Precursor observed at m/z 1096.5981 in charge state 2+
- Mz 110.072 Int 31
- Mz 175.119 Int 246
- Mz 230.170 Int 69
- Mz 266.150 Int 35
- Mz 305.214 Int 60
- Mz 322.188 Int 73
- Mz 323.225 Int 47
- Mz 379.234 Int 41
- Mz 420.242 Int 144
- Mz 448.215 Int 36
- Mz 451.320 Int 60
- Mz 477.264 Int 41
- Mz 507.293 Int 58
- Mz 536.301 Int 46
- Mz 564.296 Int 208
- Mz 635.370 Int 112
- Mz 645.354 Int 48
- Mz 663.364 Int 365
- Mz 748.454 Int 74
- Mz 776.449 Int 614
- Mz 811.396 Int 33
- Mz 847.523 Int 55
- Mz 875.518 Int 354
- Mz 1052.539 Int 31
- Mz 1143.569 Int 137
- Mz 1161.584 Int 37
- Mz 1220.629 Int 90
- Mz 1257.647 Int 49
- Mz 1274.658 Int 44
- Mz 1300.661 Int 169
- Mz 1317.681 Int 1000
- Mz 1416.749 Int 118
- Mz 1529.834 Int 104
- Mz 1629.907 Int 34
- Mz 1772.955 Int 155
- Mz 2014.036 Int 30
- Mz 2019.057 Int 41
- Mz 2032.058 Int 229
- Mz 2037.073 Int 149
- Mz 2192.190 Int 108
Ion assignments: 175.119 (y1+ +R) | 448.215 (y4+ +GTD) | 811.396 (y7+ +SYL) | 1052.539 (y9+ +LQ) | 1220.629 (y11+ +PA) | 1317.681 (y12+ +P) | 1416.749 (y13+ +V) | 1529.834 (y14+ +L) | 1772.955 (y17+ +GSV) | 420.242 (b1+ +[+304.2071]-D) | 477.264 (b2+ +G) | 564.296 (b3+ +S) | 663.364 (b4+ +V) | 776.449 (b5+ +L) | 875.518 (b6+ +V) | 1300.661 (y12-NH3+) | 645.354 (b4-H2O+) | 536.301 (a3+) | 635.370 (a4+) | 748.454 (a5+) | 847.523 (a6+) | 2192.190 (parent+) | 266.150 (int(PPA)) | 379.234 (int(PPAL)) | 507.293 (int(PPALQ)) | 305.214 (cleaved tag)
First choice: [+304.2071]-DGSVLVPPALQSYLGTDR, almost certain
Precursor error: +0.3 ppm | Matched intensity: 81% | Backbone bonds with an ion: 11 of 17 | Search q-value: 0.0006 | From protein: Serine--tRNA ligase, mitochondrial (SARS2, Q9NP81) | Measured neutral mass: 2191.182 Da | Order not shown by the fragments: P8-A9, L10-Q11, S12-L14, G15-D17

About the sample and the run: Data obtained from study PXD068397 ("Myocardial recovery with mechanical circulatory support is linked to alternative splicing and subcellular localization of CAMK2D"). Species: Homo sapiens. Digestion was done with trypsin. The instrument was Q Exactive HF-X. Charge deconvolution was applied to those fragments whose charge was readable.